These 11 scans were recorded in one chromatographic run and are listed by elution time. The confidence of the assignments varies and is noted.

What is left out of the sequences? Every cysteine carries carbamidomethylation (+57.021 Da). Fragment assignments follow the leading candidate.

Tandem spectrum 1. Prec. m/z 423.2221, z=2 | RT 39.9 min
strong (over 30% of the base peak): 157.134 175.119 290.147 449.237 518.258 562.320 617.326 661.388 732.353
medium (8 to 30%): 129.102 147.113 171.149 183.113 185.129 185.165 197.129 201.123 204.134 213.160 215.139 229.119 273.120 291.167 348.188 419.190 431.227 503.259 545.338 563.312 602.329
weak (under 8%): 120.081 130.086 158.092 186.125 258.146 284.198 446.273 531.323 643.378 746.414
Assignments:
158.092 → y1-NH3
175.119 → y1
201.123 → a2
229.119 → b2
273.120 → y2-NH3
290.147 → y2
419.190 → y3
518.258 → y4
617.326 → y5
732.353 → y6
First choice: LDVVEDR (confidence 99%)
PTMs: none | Organism: Mycobacterium tuberculosis
Looks chimeric with: AIVITGSGK (2+, m/z 423.26): y1 147.113, b2 185.129, y2 204.134, b3 284.198, y3 291.167, y4 348.188, y5 449.237, y6 562.320, y7 661.388

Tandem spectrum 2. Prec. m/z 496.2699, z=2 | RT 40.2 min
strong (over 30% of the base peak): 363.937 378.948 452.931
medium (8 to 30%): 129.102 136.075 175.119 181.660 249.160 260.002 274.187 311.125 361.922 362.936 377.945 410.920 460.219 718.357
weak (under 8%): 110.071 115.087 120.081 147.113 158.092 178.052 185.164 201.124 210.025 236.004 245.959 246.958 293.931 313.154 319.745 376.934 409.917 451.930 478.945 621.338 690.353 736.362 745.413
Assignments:
120.081 → imm. F
158.092 → y1-NH3
175.119 → y1
274.187 → y2
621.338 → y5
690.353 → a6
718.357 → b6
736.362 → y6
First choice: VRDFAEVR (confidence 90%)
PTMs: none | Organism: Mycobacterium tuberculosis

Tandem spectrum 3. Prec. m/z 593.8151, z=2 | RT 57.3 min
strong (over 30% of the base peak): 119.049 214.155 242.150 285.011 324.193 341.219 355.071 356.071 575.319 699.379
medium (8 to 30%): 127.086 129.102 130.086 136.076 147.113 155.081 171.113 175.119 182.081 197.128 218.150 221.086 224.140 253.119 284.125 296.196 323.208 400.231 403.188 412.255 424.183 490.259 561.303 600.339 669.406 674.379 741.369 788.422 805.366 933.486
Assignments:
127.086 → a2
129.102 → y1-H2O
130.086 → y1-NH3
147.113 → y1
155.081 → b2
490.259 → y6
561.303 → y7
674.379 → y8
933.486 → y10
First choice: GPVCVLAGAGTGK (confidence 90%)
PTMs: only the fixed ones | Organism: Mycobacterium tuberculosis

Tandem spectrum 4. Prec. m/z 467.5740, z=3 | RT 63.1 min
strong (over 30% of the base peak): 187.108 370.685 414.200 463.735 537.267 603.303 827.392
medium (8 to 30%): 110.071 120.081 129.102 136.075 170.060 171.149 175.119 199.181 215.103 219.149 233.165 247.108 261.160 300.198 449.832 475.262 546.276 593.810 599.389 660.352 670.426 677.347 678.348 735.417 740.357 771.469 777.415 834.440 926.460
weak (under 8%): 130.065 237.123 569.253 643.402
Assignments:
110.071 → imm. H
120.081 → imm. F
175.119 → y1
187.108 → a2
215.103 → b2
233.165 → internal LF-CO
261.160 → internal LF
370.685 → y6(2+)
414.200 → y7(2+)
463.735 → y8(2+)
475.262 → b4
537.267 → y9(2+)
546.276 → y4
593.810 → y10(2+)
603.303 → y5
740.357 → y6
827.392 → y7
926.460 → y8
First choice: DVLFVSHGHFSR (confidence 99%)
PTMs: none | Organism: Mycobacterium tuberculosis

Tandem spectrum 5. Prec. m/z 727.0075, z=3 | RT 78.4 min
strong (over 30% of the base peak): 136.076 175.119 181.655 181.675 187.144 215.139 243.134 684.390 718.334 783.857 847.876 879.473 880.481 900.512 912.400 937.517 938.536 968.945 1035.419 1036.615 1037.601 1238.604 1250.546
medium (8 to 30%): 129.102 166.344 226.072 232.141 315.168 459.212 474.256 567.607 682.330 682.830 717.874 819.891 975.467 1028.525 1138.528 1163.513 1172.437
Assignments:
175.119 → y1
215.139 → a2
243.134 → b2
847.876 → y15(2+)
912.400 → y16(2+)
968.945 → y17(2+)
1035.419 → y9
1163.513 → y10
1250.546 → y11
First choice: LEIEEMALSKEEDEASAER (confidence 90%)
PTMs: none | Organism: Mycobacterium tuberculosis

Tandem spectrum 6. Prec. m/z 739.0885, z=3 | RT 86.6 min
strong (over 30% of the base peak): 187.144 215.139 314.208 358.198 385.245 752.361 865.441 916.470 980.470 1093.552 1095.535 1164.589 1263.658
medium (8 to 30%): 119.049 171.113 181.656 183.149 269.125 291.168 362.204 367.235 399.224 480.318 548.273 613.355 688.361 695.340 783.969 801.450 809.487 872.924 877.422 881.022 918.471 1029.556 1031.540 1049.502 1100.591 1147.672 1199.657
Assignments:
183.149 → a2
783.969 → y15(2+)
809.487 → y7
881.022 → y17(2+)
1147.672 → y11
First choice: LPEDPPPPPKPAAVPLEVPVR (confidence 60%)
Looks chimeric with: TIVALDLGSM(ox)VAGSK (2+, m/z 739.40): b2 215.139, y3 291.168, b3 314.208, y4 362.204, b4 385.245, b6 613.355, y7 695.340, y8 752.361, y9 865.441, y10 980.470, y11 1093.552, y12 1164.589, y13 1263.658

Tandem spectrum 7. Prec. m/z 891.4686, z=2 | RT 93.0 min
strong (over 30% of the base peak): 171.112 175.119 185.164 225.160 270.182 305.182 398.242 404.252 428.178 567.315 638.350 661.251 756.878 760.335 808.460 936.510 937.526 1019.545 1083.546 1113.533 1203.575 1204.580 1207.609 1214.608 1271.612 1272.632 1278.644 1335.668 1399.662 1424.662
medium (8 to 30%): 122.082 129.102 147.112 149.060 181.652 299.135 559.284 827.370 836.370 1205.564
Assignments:
129.102 → y1-H2O
147.112 → y1
171.112 → b2
270.182 → b3
305.182 → y3
404.252 → y4
567.315 → y5
638.350 → y6
756.878 → y16(2+)
808.460 → y8
936.510 → y10
1019.545 → y11-CH4SO
1083.546 → y11
1207.609 → y13-CH4SO
1214.608 → y12
1271.612 → y13
1278.644 → y14-CH4SO
1335.668 → y15-CH4SO
1399.662 → y15
First choice: IGVLGAGMM(ox)GAGIAYVSAK (confidence 98%)
PTMs: oxidation on M9 | Organism: Mycobacterium tuberculosis

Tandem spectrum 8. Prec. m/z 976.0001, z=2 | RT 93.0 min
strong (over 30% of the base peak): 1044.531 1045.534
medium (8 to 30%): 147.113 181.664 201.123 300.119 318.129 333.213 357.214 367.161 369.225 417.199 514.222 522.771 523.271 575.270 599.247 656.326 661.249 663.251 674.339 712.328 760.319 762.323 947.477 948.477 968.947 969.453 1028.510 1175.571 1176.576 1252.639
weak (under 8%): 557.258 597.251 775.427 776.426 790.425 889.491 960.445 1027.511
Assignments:
201.123 → b2
674.339 → y5-NH3
790.425 → y6
889.491 → y7
1252.639 → y10
First choice: SLVANDVDTFVVQYPQR (confidence 90%)
PTMs: none | Organism: Mycobacterium tuberculosis
Looks chimeric with: TTDVTGVVTLPEGTEM(ox)VMPGDNTNISVK (3+, m/z 974.48): y1 147.113, b3 318.129, y3 333.213, b4 417.199, b6 575.270, y7 775.427, y9 947.477, y10 1044.531, y11 1175.571

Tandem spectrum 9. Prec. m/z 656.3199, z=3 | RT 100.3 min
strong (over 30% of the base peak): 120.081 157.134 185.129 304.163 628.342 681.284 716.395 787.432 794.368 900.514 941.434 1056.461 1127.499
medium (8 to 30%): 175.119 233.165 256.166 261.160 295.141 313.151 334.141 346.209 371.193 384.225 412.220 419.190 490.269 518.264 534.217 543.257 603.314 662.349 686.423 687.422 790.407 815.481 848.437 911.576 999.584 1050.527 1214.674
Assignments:
175.119 → y1
662.349 → y6
790.407 → y7
First choice: NHAPDDIEATIQEITSGR (confidence 60%)

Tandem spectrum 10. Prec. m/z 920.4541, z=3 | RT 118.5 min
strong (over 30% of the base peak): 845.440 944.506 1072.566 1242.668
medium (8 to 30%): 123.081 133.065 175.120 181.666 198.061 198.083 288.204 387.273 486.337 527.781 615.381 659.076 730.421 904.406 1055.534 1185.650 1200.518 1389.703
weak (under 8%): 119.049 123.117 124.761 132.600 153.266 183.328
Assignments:
175.120 → y1
288.204 → y2
387.273 → y3
486.337 → y4
527.781 → y9-H2O(2+)
615.381 → y5
730.421 → y6
845.440 → y7
944.506 → y8
1055.534 → y9-NH3
1072.566 → y9
1185.650 → y10
1242.668 → y11
1389.703 → y12
First choice: GDNAGTVEALEEALM(ox)GIQVDDEVVLR (confidence 90%)
PTMs: oxidation on M15 | Organism: Mycobacterium tuberculosis

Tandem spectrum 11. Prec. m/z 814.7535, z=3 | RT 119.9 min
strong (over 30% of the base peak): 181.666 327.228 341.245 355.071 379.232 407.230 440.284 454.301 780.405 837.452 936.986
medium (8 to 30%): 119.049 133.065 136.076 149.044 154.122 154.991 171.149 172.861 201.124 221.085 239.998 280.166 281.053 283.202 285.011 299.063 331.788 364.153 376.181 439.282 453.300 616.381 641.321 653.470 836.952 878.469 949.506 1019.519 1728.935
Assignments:
136.076 → imm. Y
280.166 → a3
364.153 → internal YAE
379.232 → a4
407.230 → b4
616.381 → y6
641.321 → b6
780.405 → y14(2+)
836.952 → y15(2+)
878.469 → y8
936.986 → y17(2+)
949.506 → y9
First choice: (pyro)-QPVVYAELPFTQHAFDLLGSAR (confidence 90%)
PTMs: cyclisation to pyroglutamate on the N-terminus | Organism: Mycobacterium tuberculosis

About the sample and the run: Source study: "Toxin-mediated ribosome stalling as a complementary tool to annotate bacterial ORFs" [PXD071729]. The origin of the sample is Mycobacterium tuberculosis H37Rv. enzyme=trypsin. Acquisition was done on Orbitrap Eclipse.